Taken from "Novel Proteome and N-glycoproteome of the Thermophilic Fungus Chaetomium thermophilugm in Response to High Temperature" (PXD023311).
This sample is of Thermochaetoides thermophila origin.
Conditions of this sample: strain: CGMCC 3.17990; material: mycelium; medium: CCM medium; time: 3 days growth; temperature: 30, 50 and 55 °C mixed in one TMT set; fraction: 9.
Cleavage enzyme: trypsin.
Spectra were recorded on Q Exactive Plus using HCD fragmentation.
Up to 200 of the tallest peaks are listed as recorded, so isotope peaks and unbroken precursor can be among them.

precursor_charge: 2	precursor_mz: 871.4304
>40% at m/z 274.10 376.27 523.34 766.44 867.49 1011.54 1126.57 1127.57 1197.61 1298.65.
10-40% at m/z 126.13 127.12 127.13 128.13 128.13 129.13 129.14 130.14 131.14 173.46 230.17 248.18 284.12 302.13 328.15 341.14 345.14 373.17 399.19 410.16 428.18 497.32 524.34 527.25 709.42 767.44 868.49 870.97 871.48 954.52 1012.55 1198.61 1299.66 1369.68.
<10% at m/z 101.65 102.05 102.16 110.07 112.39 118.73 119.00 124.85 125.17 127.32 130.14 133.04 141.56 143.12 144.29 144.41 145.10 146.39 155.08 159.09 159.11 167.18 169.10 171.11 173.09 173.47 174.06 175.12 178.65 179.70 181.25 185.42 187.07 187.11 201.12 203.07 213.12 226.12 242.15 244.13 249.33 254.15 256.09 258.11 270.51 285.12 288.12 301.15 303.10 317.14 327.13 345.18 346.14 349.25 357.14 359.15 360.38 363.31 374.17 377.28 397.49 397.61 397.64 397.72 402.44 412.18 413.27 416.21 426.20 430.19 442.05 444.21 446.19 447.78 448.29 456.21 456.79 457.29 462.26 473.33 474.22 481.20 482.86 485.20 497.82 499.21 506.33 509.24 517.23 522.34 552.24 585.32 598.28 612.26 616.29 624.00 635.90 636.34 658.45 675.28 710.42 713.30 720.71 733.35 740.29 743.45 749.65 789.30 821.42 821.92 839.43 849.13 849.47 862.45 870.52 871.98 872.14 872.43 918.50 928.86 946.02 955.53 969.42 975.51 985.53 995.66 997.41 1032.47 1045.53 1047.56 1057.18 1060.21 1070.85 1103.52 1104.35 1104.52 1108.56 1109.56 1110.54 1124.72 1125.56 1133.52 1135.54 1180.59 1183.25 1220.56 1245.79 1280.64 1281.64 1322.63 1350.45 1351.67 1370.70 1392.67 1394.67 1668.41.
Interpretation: VSDAATADGSTGWFK[TMT6plex]
ID confidence: almost certain, 99%
Other candidates: none
Modified residues: a TMT 6/10/11-plex tag on K15 | Elemental formula: C74[13C]4H117N18[15N]O26 | Calculated mass: 1740.8522 Da | Precursor mass error: -3.4 ppm | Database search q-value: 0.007 | Source protein: lytic cellulose monooxygenase (C4-dehydrogenating) (CTHT_0022130, G0S408) | Residues: 109-123 | Protein's organism: Chaetomium thermophilum | Observed mass: 1740.846 Da
Peak annotations: 126.13 (reporter), 127.12 (reporter), 127.13 (reporter), 128.13 (reporter), 128.13 (reporter), 129.13 (reporter), 129.14 (reporter), 130.14 (reporter), 130.14 (reporter), 131.14 (reporter), 145.10 (int AT-CO), 155.08 (int AT-H2O), 159.09 (W immonium), 159.11 (a2), 169.10 (b2-H2O), 173.09 (int AT), 187.07 (int DA), 187.11 (b2), 203.07 (int SD), 226.12 (int AAT-H2O), 230.17 (cleaved tag), 244.13 (int AAT), 256.09 (int SDA-H2O), 258.11 (int DAA), 274.10 (int SDA), 284.12 (b3-H2O), 285.12 (b3-H2O isotope), 288.12 (int TAD), 302.13 (b3), 345.14 (int SDAA), 345.18 (a4), 346.14 (int SDAA isotope), 359.15 (int DAAT), 373.17 (b4), 374.17 (b4 isotope), 376.27 (y1), 377.28 (y1 isotope), 416.21 (a5), 426.20 (b5-H2O), 444.21 (b5), 523.34 (y2), 524.34 (y2 isotope), 527.25 (b6-H2O), 598.28 (b7-H2O), 616.29 (b7), 709.42 (y3), 710.42 (y3 isotope), 713.30 (b8-H2O), 766.44 (y4), 767.44 (y4 isotope), 849.47 (y5-H2O), 867.49 (y5), 868.49 (y5 isotope), 954.52 (y6), 955.53 (y6 isotope), 1011.54 (y7), 1012.55 (y7 isotope), 1108.56 (y8-H2O), 1109.56 (y8-H2O isotope), 1126.57 (y8), 1127.57 (y8 isotope), 1197.61 (y9), 1198.61 (y9 isotope), 1280.64 (y10-H2O), 1281.64 (y10-H2O isotope), 1298.65 (y10), 1299.66 (y10 isotope), 1351.67 (y11-H2O), 1369.68 (y11)